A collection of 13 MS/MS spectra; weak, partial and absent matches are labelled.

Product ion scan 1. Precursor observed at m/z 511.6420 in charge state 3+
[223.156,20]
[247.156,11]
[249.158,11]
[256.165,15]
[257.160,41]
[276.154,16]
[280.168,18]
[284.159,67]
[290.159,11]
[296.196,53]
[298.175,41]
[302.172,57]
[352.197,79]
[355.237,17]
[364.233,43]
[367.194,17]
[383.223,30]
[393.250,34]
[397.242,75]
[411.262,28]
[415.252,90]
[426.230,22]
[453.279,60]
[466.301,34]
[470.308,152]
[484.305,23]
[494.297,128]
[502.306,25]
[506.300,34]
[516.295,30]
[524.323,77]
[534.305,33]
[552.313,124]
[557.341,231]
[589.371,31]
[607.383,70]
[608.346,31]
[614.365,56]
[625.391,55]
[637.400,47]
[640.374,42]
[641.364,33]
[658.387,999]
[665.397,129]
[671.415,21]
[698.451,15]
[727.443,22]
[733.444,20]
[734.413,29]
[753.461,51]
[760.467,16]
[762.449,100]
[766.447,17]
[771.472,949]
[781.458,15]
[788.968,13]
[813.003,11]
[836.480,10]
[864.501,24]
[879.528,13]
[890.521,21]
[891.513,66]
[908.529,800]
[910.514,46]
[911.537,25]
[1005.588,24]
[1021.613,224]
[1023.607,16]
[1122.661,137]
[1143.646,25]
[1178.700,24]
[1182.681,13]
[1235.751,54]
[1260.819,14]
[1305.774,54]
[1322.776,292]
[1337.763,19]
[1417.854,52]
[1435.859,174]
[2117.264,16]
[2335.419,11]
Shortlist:
- PLSLTIHLTSPVVR (high, 99%)
Matched intensity: 78%
Cleavages seen: 10 of 13
Organism: Mus musculus
Precursor neutral mass: 1531.904 Da
Fragment ions: 470.308 [y_4], 557.341 [y_5], 658.387 [y_6], 771.472 [y_7], 908.529 [y_8], 1021.613 [y_9], 1122.661 [y_10], 1235.751 [y_11], 1322.776 [y_12], 1435.859 [y_13], 298.175 [b_3], 411.262 [b_4], 625.391 [b_6], 762.449 [b_7], 257.160 [y_2-NH3], 453.279 [y_4-NH3], 640.374 [y_6-H2O], 641.364 [y_6-NH3], 753.461 [y_7-H2O], 890.521 [y_8-H2O], 502.306 [y_9-H2O++], 1417.854 [y_13-H2O], 280.168 [b_3-H2O], 393.250 [b_4-H2O], 494.297 [b_5-H2O], 607.383 [b_6-H2O], 284.159 [internal SPV], 296.196 [internal PVV], 302.172 [internal SLT], 352.197 [internal TIH], 364.233 [internal IHL], 415.252 [internal LSLT]

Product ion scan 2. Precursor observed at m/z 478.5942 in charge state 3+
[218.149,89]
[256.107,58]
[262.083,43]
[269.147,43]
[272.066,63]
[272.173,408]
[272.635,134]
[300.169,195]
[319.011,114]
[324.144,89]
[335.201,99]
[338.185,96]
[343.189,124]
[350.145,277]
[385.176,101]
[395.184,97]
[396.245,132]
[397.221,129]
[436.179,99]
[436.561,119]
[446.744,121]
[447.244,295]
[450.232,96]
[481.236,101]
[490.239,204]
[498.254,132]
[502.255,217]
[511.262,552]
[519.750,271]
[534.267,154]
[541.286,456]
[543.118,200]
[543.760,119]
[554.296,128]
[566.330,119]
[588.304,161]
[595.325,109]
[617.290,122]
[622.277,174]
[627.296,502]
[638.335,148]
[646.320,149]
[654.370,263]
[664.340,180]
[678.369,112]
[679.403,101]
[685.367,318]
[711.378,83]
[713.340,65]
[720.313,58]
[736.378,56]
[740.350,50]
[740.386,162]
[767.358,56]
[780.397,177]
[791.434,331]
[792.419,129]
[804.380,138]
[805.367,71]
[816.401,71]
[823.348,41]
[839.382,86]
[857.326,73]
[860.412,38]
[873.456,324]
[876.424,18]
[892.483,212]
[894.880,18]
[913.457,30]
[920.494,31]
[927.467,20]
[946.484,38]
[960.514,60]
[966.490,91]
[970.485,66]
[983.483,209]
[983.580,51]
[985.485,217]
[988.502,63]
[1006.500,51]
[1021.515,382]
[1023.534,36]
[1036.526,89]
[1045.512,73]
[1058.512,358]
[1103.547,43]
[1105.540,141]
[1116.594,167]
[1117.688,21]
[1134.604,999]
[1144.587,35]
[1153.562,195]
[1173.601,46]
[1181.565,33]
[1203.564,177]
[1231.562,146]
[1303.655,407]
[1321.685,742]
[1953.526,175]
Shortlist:
- IWLETHIWHAK (high, 99%)
Matched intensity: 36%
Cleavages seen: 7 of 10
Organism: Mus musculus
Precursor neutral mass: 1432.761 Da
Fragment ions: 218.149 [y_2], 541.286 [y_4], 654.370 [y_5], 791.434 [y_6], 892.483 [y_7], 446.744 [y_7++], 1021.515 [y_8], 511.262 [y_8++], 1134.604 [y_9], 300.169 [b_2], 780.397 [b_6], 447.244 [b_7++], 338.185 [y_3-NH3], 502.255 [y_8-H2O++], 1116.594 [y_9-H2O], 1303.655 [y_10-NH3], 272.173 [a_2], 395.184 [internal WHA], 481.236 [internal LETH]

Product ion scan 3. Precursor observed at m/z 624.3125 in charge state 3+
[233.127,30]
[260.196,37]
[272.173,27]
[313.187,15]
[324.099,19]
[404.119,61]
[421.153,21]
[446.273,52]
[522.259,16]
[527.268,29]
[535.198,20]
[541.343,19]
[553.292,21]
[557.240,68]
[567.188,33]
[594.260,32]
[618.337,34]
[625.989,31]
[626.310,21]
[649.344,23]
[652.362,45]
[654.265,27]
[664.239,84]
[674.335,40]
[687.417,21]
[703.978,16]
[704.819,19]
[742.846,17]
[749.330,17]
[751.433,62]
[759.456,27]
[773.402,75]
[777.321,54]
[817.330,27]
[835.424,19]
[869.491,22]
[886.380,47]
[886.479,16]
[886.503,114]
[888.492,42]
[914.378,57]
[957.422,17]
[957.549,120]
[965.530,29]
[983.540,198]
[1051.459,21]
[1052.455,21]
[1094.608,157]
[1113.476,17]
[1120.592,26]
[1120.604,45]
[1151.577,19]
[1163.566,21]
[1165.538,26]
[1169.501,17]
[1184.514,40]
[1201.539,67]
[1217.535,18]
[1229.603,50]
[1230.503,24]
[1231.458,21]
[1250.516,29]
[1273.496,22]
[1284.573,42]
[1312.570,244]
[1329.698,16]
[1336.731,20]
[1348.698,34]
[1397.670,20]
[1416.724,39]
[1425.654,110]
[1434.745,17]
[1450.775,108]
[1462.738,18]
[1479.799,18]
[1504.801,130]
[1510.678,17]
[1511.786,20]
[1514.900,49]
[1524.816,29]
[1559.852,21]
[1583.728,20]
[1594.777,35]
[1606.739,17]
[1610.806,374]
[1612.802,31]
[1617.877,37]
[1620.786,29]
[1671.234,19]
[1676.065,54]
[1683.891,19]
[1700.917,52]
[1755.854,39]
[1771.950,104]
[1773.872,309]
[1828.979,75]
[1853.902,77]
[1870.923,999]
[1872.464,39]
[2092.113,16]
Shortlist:
- PYC(+57.02)NEIHAQAQLWLK (high, 99%)
Matched intensity: 56%
Cleavages seen: 12 of 14
Organism: Mus musculus
Precursor neutral mass: 1869.916 Da
Fragment ions: 260.196 [y_2], 446.273 [y_3], 687.417 [y_5], 957.549 [y_8], 1094.608 [y_9], 1336.731 [y_11], 1450.775 [y_12], 1610.806 [y_13], 1773.872 [y_14], 421.153 [b_3], 535.198 [b_4], 664.239 [b_5], 777.321 [b_6], 914.378 [b_7], 1113.476 [b_9], 557.240 [b_9++], 1184.514 [b_10], 1312.570 [b_11], 1425.654 [b_12], 869.491 [y_7-NH3], 1755.854 [y_14-H2O], 704.819 [b_12-NH3++], 233.127 [a_2], 749.330 [a_6], 886.380 [a_7], 1284.573 [a_11], 1870.923 [parent], 313.187 [internal AQL], 404.119 [internal C(+57.02)NE], 567.188 [internal YC(+57.02)NE]

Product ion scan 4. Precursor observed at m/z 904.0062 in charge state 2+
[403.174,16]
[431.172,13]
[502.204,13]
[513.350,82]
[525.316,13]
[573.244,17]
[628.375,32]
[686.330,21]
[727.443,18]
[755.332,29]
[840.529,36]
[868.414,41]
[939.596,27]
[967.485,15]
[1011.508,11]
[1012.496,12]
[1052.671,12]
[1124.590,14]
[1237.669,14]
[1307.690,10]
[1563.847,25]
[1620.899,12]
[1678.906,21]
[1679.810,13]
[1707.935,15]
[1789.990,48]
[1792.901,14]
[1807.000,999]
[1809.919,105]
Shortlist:
- VSGGTDTHLVLVDLRPK (high, 99%)
Matched intensity: 79%
Cleavages seen: 9 of 16
Organism: Mus musculus
Precursor neutral mass: 1805.998 Da
Fragment ions: 513.350 [y_4], 628.375 [y_5], 727.443 [y_6], 840.529 [y_7], 939.596 [y_8], 1052.671 [y_9], 1620.899 [y_15], 1707.935 [y_16], 755.332 [b_8], 868.414 [b_9], 967.485 [b_10], 1563.847 [b_15], 1807.000 [parent]

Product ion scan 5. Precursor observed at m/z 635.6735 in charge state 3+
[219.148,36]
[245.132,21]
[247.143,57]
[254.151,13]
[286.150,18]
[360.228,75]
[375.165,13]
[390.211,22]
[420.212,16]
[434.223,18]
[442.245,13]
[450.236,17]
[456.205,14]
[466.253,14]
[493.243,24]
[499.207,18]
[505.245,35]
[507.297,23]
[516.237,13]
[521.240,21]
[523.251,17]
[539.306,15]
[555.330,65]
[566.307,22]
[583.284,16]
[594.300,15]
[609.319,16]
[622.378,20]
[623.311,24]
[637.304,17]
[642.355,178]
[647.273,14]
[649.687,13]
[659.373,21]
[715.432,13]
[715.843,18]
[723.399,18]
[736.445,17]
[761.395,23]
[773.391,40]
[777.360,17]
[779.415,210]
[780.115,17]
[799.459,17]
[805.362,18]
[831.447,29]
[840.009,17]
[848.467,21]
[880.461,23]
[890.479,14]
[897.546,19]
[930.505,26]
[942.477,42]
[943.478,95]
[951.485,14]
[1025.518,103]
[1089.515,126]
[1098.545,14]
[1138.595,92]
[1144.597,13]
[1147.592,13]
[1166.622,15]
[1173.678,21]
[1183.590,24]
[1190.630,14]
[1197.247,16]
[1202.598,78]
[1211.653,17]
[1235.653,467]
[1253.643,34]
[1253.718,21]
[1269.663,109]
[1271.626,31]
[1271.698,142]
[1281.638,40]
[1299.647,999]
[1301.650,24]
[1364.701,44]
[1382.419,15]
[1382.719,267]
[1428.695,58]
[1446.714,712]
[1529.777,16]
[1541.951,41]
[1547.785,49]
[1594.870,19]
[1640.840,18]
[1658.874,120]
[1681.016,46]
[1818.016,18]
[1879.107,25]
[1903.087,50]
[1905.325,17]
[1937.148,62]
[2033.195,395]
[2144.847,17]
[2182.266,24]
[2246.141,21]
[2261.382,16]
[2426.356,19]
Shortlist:
- FVLVFPLM(+15.99)YHSLN(-17.03)GIR (medium, 65%)
Precursor neutral mass: 1903.999 Da
Fragment ions: 442.245 [y_4], 555.330 [y_5], 642.355 [y_6], 779.415 [y_7], 390.211 [y_7++], 942.477 [y_8], 1089.515 [y_9], 1202.598 [y_10], 1299.647 [y_11], 1446.714 [y_12], 773.391 [y_13++], 1658.874 [y_14], 247.143 [b_2], 360.228 [b_3], 761.395 [y_7-H2O], 1025.518 [y_9-CH4SO], 1138.595 [y_10-CH4SO], 1235.653 [y_11-CH4SO], 1281.638 [y_11-H2O], 1382.719 [y_12-CH4SO], 1428.695 [y_12-H2O], 1594.870 [y_14-CH4SO], 219.148 [a_2], 505.245 [internal FPLM(+15.99)], 521.240 [internal PLM(+15.99)Y]

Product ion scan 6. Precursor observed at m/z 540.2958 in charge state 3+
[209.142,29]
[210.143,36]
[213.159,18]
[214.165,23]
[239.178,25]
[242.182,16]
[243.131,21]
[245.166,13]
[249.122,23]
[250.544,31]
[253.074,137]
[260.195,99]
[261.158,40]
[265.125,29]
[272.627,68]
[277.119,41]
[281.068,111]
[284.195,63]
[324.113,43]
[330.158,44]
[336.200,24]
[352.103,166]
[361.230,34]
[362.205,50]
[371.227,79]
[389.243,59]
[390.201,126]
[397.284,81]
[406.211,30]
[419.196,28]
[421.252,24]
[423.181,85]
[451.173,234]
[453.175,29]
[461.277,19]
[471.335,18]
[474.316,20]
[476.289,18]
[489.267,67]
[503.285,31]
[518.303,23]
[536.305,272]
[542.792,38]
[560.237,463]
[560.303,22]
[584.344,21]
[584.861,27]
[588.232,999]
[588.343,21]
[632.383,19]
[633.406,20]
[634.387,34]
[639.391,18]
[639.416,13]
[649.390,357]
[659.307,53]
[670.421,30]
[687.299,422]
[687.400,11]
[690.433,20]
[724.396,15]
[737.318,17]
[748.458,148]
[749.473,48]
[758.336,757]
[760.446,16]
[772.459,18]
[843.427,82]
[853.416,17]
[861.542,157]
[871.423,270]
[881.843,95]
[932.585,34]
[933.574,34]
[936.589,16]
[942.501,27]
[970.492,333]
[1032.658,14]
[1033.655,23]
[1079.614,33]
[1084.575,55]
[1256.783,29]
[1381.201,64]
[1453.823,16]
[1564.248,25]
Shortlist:
- C(+39.99)HAVHVALVLFELK (medium, 75%)
Precursor neutral mass: 1617.866 Da
Fragment ions: 260.195 [y_2], 389.243 [y_3], 536.305 [y_4], 649.390 [y_5], 748.458 [y_6], 861.542 [y_7], 932.585 [y_8], 584.861 [y_10++], 634.387 [y_11++], 281.068 [b_2], 352.103 [b_3], 451.173 [b_4], 588.232 [b_5], 687.299 [b_6], 758.336 [b_7], 871.423 [b_8], 970.492 [b_9], 371.227 [y_3-H2O], 518.303 [y_4-H2O], 853.416 [b_8-H2O], 253.074 [a_2], 324.113 [a_3], 423.181 [a_4], 560.237 [a_5], 659.307 [a_6], 843.427 [a_8], 213.159 [internal LV], 243.131 [internal EL], 249.122 [internal FE-CO], 261.158 [internal LF], 277.119 [internal FE], 284.195 [internal VAL], 336.200 [internal VHV], 390.201 [internal LFE], 421.252 [internal HVAL], 489.267 [internal VLFE], 503.285 [internal LFEL]

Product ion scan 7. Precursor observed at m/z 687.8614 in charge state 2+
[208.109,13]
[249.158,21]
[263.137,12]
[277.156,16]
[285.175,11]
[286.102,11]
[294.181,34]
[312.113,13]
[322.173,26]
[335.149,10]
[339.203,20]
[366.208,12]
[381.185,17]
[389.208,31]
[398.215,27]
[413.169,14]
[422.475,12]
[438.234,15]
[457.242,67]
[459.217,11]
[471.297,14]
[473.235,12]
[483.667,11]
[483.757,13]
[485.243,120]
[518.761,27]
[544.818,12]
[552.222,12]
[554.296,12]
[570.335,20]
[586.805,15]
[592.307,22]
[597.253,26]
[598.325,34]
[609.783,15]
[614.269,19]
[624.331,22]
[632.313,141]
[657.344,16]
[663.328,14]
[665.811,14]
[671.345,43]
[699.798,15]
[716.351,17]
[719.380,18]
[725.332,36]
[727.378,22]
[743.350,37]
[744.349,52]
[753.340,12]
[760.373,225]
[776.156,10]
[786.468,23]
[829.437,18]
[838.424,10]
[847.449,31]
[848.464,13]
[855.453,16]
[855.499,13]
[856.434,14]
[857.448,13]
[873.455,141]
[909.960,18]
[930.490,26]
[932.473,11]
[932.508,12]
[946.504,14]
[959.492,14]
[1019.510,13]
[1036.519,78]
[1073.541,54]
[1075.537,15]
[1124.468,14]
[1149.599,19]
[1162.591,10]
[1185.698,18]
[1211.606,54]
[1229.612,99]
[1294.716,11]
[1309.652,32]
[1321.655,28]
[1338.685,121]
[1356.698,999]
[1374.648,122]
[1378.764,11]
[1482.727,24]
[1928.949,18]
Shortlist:
- QPIYIQFSNHK (high, 99%)
Matched intensity: 31%
Cleavages seen: 7 of 10
Organism: Mus musculus
Precursor neutral mass: 1373.708 Da
Fragment ions: 398.215 [y_3], 485.243 [y_4], 632.313 [y_5], 760.373 [y_6], 873.455 [y_7], 1036.519 [y_8], 518.761 [y_8++], 1149.599 [y_9], 339.203 [b_3], 381.185 [y_3-NH3], 743.350 [y_6-NH3], 855.453 [y_7-H2O], 856.434 [y_7-NH3], 1229.612 [y_10-NH3], 208.109 [b_2-H2O], 322.173 [b_3-NH3], 598.325 [b_5-NH3], 959.492 [b_8-H2O], 1073.541 [b_9-H2O]

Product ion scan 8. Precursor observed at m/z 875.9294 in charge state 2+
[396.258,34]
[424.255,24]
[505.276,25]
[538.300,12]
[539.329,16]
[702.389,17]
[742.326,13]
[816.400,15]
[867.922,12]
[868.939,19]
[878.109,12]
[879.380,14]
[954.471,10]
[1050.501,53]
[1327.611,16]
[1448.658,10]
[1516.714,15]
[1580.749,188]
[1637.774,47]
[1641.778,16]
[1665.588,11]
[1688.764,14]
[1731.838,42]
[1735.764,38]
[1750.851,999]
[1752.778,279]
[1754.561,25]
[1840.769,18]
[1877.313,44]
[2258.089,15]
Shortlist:
- LGPGVNYSGC(+57.02)QITWAK (fairly high, 90%)
Matched intensity: 68%
Cleavages seen: 6 of 15
Organism: Mus musculus
Precursor neutral mass: 1749.844 Da
Fragment ions: 505.276 [y_4], 1050.501 [y_9], 1327.611 [y_11], 1580.749 [y_14], 1637.774 [y_15], 424.255 [b_5], 538.300 [b_6], 396.258 [a_5], 1750.851 [parent]

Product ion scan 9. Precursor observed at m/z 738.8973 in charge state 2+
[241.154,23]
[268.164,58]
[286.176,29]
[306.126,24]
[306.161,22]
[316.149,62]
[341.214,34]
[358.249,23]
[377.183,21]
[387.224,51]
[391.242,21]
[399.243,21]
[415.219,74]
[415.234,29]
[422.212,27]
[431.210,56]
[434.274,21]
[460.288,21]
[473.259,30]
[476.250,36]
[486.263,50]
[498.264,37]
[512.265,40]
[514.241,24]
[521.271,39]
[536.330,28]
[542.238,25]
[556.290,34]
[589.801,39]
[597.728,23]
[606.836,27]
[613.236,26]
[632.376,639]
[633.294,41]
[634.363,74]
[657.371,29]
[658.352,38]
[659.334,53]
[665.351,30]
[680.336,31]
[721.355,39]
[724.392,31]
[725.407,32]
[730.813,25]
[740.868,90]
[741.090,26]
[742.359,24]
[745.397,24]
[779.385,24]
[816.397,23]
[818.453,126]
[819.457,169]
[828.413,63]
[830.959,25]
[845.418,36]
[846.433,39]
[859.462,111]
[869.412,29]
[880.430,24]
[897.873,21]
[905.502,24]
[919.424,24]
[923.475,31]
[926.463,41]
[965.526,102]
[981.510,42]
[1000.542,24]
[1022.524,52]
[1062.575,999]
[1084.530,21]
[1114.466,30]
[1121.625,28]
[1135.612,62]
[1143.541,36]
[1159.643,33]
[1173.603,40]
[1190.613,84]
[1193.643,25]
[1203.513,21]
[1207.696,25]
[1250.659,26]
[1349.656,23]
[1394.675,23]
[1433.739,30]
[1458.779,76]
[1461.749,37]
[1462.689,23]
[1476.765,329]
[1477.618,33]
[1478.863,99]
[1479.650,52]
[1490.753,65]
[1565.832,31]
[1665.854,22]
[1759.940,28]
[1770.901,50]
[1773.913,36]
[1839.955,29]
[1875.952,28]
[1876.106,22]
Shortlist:
- VSVEPFWPGLFAK (medium, 80%)
Precursor neutral mass: 1475.780 Da
Fragment ions: 632.376 [y_6], 818.453 [y_7], 965.526 [y_8], 1062.575 [y_9], 286.176 [b_3], 415.219 [b_4], 512.265 [b_5], 659.334 [b_6], 845.418 [b_7], 1173.603 [y_10-H2O], 268.164 [b_3-H2O], 387.224 [a_4], 316.149 [internal SVE], 415.234 [internal PGLF], 431.210 [internal PFW]

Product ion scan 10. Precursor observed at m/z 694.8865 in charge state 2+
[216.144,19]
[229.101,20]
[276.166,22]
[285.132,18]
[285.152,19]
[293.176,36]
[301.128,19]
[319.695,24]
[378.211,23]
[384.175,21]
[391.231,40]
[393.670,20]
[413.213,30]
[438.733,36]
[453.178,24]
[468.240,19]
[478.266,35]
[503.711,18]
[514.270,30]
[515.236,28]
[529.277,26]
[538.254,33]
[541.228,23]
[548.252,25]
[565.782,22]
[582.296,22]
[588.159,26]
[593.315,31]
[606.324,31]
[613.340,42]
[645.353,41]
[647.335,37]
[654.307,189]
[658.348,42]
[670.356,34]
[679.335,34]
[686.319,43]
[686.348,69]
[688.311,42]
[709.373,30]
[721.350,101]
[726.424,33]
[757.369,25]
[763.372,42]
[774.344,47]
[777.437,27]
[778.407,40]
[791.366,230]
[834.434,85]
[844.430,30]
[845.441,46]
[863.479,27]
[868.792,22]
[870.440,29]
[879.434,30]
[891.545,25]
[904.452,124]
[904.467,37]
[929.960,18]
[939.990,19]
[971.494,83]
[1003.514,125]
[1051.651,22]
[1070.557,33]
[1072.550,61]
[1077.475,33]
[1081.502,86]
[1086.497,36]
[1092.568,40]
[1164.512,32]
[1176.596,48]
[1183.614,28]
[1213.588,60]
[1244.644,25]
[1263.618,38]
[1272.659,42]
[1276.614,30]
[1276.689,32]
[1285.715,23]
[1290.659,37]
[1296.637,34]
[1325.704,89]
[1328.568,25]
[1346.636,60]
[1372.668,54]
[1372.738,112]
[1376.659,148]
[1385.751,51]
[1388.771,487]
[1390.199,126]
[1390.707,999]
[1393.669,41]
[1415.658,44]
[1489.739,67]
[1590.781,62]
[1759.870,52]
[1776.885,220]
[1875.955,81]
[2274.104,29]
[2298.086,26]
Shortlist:
- LGNQIHLHVTTR (low, 55%)
Precursor neutral mass: 1387.758 Da
Fragment ions: 276.166 [y_2], 613.340 [y_5], 726.424 [y_6], 863.479 [y_7], 285.152 [b_3], 413.213 [b_4], 1388.771 [parent]

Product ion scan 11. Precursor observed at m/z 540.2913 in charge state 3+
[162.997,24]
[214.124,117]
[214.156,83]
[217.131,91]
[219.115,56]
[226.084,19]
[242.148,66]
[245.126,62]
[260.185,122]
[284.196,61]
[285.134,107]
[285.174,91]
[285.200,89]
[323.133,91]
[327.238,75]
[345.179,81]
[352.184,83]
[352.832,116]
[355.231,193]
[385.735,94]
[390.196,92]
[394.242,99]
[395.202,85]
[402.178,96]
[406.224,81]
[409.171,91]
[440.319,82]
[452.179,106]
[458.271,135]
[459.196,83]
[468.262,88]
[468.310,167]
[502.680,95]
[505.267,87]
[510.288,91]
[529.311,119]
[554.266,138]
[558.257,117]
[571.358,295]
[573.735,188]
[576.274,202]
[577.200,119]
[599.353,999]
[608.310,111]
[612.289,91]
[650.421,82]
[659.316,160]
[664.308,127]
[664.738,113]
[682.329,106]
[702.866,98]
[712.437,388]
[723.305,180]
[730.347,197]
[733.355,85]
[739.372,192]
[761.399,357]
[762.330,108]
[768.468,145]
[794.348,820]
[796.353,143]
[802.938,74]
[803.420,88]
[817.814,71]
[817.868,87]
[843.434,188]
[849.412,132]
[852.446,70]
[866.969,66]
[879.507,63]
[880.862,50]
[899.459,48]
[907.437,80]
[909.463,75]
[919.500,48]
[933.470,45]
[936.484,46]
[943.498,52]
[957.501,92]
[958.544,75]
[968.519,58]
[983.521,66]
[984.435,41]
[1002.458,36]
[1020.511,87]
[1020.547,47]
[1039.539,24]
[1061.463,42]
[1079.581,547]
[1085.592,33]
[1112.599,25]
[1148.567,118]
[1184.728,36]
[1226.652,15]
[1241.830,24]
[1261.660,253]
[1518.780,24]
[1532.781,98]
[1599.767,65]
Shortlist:
- PFILGALIAM(+15.99)YEHK (high, 99%)
Matched intensity: 41%
Cleavages seen: 9 of 13
Organism: Mus musculus
Precursor neutral mass: 1617.852 Da
Fragment ions: 576.274 [y_4], 723.305 [y_5], 794.348 [y_6], 907.437 [y_7], 1020.511 [y_8], 1148.567 [y_10], 1261.660 [y_11], 761.399 [y_13++], 245.126 [b_2], 599.353 [b_6], 712.437 [b_7], 395.202 [y_3-H2O], 558.257 [y_4-H2O], 730.347 [y_6-CH4SO], 843.434 [y_7-CH4SO], 217.131 [a_2], 571.358 [a_6], 242.148 [internal LGA], 284.196 [internal ILG], 355.231 [internal ILGA], 577.200 [internal M(+15.99)YEH]

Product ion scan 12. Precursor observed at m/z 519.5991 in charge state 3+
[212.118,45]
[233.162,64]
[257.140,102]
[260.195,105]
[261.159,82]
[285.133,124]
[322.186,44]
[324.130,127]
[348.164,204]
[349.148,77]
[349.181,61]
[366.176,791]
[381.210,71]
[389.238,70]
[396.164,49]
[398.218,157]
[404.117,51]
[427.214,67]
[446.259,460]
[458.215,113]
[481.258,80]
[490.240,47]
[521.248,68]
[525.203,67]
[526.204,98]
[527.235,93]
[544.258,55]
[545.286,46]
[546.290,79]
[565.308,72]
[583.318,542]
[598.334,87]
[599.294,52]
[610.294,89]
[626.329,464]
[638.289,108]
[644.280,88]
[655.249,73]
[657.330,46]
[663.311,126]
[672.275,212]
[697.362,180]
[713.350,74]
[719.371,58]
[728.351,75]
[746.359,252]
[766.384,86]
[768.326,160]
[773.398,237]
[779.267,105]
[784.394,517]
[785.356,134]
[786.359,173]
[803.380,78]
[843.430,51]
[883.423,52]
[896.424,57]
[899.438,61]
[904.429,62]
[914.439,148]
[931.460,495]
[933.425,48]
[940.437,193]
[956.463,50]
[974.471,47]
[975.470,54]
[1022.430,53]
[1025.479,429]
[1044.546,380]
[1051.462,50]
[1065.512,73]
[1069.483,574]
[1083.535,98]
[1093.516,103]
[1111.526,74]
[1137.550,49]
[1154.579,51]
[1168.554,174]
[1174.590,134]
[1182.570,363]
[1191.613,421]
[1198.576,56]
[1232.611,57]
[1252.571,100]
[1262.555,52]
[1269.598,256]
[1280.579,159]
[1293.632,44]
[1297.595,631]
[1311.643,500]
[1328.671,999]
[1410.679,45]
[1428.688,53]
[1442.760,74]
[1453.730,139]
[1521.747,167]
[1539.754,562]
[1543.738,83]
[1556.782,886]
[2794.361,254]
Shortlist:
- DLHFLFSNHGEIK (high, 99%)
Matched intensity: 60%
Cleavages seen: 12 of 12
Organism: Mus musculus
Precursor neutral mass: 1555.775 Da
Fragment ions: 260.195 [y_2], 389.238 [y_3], 446.259 [y_4], 583.318 [y_5], 697.362 [y_6], 349.181 [y_6++], 784.394 [y_7], 931.460 [y_8], 1044.546 [y_9], 1191.613 [y_10], 1328.671 [y_11], 481.258 [y_12+++], 366.176 [b_3], 626.329 [b_5], 773.398 [b_6], 974.471 [b_8], 1111.526 [b_9], 1168.554 [b_10], 1297.595 [b_11], 1410.679 [b_12], 565.308 [y_5-H2O], 766.384 [y_7-H2O], 914.439 [y_8-NH3], 1174.590 [y_10-NH3], 1311.643 [y_11-NH3], 348.164 [b_3-H2O], 956.463 [b_8-H2O], 1093.516 [b_9-H2O], 598.334 [a_5], 1083.535 [a_9], 1269.598 [a_11], 1556.782 [parent], 233.162 [internal FL-CO], 257.140 [internal HF-CO], 261.159 [internal FL], 285.133 [internal HF], 324.130 [internal HGE], 349.148 [internal FSN], 396.164 [internal SNHG], 398.218 [internal LHF], 545.286 [internal HFLF], 975.470 [b_8 isotope]

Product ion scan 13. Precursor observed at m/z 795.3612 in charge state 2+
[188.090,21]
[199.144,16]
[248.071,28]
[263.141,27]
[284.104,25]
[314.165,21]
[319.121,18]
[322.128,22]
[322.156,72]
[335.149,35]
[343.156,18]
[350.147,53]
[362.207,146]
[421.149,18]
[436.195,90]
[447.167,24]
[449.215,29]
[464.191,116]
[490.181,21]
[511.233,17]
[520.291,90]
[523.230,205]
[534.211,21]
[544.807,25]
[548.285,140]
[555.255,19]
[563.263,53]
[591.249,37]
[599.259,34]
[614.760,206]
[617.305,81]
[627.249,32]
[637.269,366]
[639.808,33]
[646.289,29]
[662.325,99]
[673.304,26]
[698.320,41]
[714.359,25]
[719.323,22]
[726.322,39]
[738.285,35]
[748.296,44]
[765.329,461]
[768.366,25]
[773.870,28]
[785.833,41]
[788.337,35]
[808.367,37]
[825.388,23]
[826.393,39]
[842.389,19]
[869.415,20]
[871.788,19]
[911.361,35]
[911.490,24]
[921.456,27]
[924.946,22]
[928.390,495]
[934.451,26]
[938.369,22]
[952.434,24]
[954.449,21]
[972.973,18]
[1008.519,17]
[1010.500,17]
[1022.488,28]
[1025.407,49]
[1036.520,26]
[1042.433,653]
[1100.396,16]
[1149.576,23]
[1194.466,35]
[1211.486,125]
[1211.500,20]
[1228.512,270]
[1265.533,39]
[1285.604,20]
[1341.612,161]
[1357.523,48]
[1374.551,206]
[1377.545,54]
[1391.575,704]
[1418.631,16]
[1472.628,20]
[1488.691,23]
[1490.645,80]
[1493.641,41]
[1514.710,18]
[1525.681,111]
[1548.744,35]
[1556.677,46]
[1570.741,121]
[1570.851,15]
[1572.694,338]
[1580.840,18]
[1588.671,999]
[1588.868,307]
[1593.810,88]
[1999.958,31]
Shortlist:
- VVYWNYQNSTC(+57.02)R (high, 99%)
Matched intensity: 56%
Cleavages seen: 10 of 11
Precursor neutral mass: 1588.708 Da
Fragment ions: 335.149 [y_2], 436.195 [y_3], 523.230 [y_4], 637.269 [y_5], 765.329 [y_6], 928.390 [y_7], 1042.433 [y_8], 1228.512 [y_9], 614.760 [y_9++], 1391.575 [y_10], 1490.645 [y_11], 199.144 [b_2], 362.207 [b_3], 548.285 [b_4], 662.325 [b_5], 825.388 [b_6], 748.296 [y_6-NH3], 911.361 [y_7-NH3], 1025.407 [y_8-NH3], 1211.486 [y_9-NH3], 1374.551 [y_10-NH3], 1472.628 [y_11-H2O], 808.367 [b_6-NH3], 520.291 [a_4], 322.156 [internal YW-CO], 350.147 [internal YW], 449.215 [internal VYW], 464.191 [internal YWN], 563.263 [internal VYWN]

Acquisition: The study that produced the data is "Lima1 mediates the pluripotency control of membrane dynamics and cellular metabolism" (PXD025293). The sample analysed here came from Mus musculus. The enzyme used for digestion was trypsin. Acquired on timsTOF Pro. Fragment m/z values are singly charged equivalents where a charge could be assigned, and as recorded otherwise.